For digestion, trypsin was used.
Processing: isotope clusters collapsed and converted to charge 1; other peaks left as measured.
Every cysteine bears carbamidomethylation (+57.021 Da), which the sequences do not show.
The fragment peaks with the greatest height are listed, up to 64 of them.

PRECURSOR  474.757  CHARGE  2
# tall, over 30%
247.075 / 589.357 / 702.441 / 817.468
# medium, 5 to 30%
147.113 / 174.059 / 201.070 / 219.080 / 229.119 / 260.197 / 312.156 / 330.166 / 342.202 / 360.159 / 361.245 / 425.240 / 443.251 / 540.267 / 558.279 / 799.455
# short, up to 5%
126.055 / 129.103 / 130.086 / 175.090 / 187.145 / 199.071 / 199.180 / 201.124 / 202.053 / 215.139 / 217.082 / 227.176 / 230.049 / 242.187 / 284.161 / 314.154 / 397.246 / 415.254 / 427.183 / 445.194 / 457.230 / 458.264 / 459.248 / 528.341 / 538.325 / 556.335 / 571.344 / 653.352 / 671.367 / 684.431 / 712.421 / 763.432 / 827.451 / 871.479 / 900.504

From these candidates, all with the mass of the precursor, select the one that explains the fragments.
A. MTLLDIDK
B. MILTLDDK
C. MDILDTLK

Pick C, MDILDTLK.

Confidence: 99%
Fragment ions: 817.468 y7+, 702.441 y6+, 589.357 y5+, 247.075 b2+, 361.245 y3+, 219.080 a2+, 330.166 internal LDT, 147.113 y1+, 260.197 y2+, 312.156 internal LDT-H2O, 443.251 internal ILDT, 799.455 y7-H2O+, 229.119 internal DI, 360.159 b3+, 342.202 internal DIL, 201.124 internal DI-CO, 129.103 y1-H2O+, 571.344 y5-H2O+, 457.230 internal DILD, 130.086 y1-NH3+, 227.176 internal IL, 217.082 internal DT, 458.264 y4-H2O+, 199.180 internal IL-CO, 684.431 y6-H2O+, 187.145 internal TL-CO, 242.187 y2-H2O+, 459.248 y4-NH3+, 199.071 internal DT-H2O, 215.139 internal TL